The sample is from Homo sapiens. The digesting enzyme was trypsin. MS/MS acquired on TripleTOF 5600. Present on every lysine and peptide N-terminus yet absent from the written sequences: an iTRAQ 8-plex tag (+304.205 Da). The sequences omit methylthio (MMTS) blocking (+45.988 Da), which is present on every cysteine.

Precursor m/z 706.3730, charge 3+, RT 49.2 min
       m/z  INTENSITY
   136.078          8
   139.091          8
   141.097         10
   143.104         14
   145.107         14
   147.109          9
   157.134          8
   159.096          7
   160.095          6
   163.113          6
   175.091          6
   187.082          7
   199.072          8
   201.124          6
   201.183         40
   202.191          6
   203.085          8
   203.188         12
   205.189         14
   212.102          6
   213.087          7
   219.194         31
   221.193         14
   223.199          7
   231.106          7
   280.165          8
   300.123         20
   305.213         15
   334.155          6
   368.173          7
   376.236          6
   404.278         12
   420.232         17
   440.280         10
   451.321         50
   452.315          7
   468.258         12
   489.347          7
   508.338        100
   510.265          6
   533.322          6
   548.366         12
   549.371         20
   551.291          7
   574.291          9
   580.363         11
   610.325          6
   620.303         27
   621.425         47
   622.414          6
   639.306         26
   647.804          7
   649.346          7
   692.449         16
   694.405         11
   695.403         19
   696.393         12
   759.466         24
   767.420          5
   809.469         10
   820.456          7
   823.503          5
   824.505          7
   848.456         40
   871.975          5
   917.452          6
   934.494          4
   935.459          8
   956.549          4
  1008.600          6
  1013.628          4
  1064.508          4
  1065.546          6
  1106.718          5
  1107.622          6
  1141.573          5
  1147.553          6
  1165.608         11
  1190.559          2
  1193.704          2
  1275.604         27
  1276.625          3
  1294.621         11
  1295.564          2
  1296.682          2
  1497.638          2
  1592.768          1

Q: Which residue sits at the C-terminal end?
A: Lysine (K)

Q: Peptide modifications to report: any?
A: No.

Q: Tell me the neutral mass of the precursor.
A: It is 2116.097 Da, since (m/z − 1.00728) × 3 gives that value.

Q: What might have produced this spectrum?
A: DMSPLSETEMALGK
Estimated probability: 0.99
Alternative assignments: none

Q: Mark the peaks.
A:
451.321: y1
508.338: y2
621.425: y3
692.449: y4
823.503: y5
420.232: b1
551.291: b2
848.456: b5
1064.508: b7
1294.621: b9
468.258: y6-NH3 2+
1165.608: y8-NH3
620.303: b3-H2O
917.452: b6-H2O
1147.553: b8-H2O
1276.625: b9-H2O
610.325: a3
820.456: a5
305.213: cleaved tag

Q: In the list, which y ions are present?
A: y1, y2, y3, y4 and y5.

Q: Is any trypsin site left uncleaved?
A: Count: 0.